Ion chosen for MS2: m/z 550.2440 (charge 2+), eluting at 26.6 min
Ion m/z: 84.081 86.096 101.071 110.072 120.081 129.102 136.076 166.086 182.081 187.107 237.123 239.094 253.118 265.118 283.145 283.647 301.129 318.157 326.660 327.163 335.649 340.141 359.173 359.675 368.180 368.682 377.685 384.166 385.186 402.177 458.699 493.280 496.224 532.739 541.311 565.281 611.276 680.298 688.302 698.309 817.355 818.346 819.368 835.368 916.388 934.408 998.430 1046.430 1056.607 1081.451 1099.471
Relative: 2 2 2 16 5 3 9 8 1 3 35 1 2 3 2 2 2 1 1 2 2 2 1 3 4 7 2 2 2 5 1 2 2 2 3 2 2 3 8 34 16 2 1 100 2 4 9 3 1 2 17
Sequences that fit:
- TYHSRDSSF	very high
Molecular formula: C47H66N14O17
Theoretical neutral mass: 1098.4730 Da
Precursor mass error: +0.4 ppm
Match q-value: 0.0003
Protein match: E3 ubiquitin-protein ligase MARCHF7 (MARCHF7, Q9H992)
Residues: 36-44
Neutral mass: 1098.473 Da
Annotated peaks: {"Imm-H": 110.072, "Imm-F": 120.081, "Imm-Y": 136.076, "y1": 166.086, "a2": 237.123, "y2": 253.118, "b2": 265.118, "internal-YH": 301.129, "b3-18": 384.166, "b3": 402.177, "b8-18^2+": 458.699, "internal-HSRD": 496.224, "y5": 611.276, "y6-18": 680.298, "y6": 698.309, "y7-18": 817.355, "y7-17": 818.346, "y7": 835.368, "b8-18": 916.388, "b8": 934.408, "y8": 998.430, "parent": 1099.471}

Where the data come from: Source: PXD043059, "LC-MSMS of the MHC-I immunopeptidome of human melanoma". Sample from Homo sapiens. Data were acquired on peptides that had not been treated with a protease. Spectrometer: orbitrap.